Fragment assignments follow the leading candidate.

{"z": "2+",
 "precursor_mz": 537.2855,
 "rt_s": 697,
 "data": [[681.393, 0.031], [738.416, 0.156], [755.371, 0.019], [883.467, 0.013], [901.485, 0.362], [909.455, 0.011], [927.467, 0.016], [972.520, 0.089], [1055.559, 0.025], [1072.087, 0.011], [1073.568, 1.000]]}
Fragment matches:
* 681.393 = y(6)
* 738.416 = y(7)
* 901.485 = y(8)
* 972.520 = y(9)
* 927.467 = b(9)
* 883.467 = y(8)-H2O
* 909.455 = b(9)-H2O
* 1073.568 = p
ID: TAYGGKYSVK
Probability correct: 99%
Molecular formula: C49H76N12O15
Backbone bonds with an ion: 5 of 9
Protein: Dermokine (DMKN, Q6E0U4)
Residues: 440-449
Species: Homo sapiens
Stretches of unproven order: G5-V9

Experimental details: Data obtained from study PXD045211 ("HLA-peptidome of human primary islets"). Derived from Homo sapiens. The sample: material: pancreatic islets; clinical group: non-diabetic donor; treatment: none (untreated); extract: HLA class I-bound peptides (W6/32 immunoprecipitation). The peptides were not produced by a protease digestion step. The peptides were measured on timsTOF SCP.